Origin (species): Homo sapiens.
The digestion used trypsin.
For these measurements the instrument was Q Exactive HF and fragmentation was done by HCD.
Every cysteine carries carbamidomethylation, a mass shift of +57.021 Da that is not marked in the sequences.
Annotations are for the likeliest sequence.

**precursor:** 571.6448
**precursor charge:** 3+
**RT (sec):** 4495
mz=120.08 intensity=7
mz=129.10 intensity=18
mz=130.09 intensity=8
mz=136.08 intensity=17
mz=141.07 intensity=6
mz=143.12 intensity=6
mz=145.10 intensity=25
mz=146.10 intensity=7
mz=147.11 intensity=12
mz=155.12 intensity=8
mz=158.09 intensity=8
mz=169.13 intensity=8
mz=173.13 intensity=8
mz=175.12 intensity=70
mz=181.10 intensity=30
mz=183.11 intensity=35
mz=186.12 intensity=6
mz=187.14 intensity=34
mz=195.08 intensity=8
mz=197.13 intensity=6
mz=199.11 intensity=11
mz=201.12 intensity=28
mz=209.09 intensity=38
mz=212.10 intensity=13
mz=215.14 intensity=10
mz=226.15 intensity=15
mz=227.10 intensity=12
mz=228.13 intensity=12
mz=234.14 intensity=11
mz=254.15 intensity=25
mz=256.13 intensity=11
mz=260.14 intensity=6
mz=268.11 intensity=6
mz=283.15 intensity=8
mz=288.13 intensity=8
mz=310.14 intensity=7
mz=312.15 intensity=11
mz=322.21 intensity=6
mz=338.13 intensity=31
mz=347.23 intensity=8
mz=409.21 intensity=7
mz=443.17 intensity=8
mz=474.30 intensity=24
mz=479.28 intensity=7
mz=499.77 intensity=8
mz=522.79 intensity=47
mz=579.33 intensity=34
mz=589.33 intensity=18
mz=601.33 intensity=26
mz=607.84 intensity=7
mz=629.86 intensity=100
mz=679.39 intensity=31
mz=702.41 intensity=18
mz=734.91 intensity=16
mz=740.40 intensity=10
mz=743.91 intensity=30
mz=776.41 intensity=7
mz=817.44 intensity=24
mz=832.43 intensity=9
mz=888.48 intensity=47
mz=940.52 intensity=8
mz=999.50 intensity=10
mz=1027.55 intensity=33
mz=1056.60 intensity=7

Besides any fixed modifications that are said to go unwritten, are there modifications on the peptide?
Nope.

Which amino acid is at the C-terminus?
Residue: arginine (R).

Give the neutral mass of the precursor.
1711.913 Da, i.e. (m/z − 1.00728) × 3.

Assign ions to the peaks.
{"158.09": "y(1)-NH3", "173.13": "int. VT-CO", "175.12": "y(1)", "183.11": "int. VT-H2O", "187.14": "int. TI-CO", "197.13": "int. TI-H2O", "199.11": "a(2)", "201.12": "int. VT", "209.09": "b(2)-H2O", "215.14": "int. TI", "227.10": "b(2)", "338.13": "b(3)-H2O", "479.28": "y(8) 2+", "522.79": "y(9) 2+", "579.33": "y(10) 2+", "601.33": "y(5)", "629.86": "y(11) 2+", "679.39": "y(12) 2+", "734.91": "y(13)-H2O 2+", "740.40": "y(6)-NH3", "743.91": "y(13) 2+", "940.52": "y(8)-NH3", "1027.55": "y(9)-NH3"}

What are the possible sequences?
EPEVTISSIRPISER
Probability correct: 99%

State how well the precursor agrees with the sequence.
Calculated m/z: 571.6441; error: +1.2 ppm.

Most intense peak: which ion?
The ion observed at m/z 629.86 is y(11) 2+. It represents the last 11 residues (TISSIRPISER), charge 2+.

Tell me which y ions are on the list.
y1, y5, y8, y9, y10, y11, y12 and y13.

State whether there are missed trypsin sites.
There are none.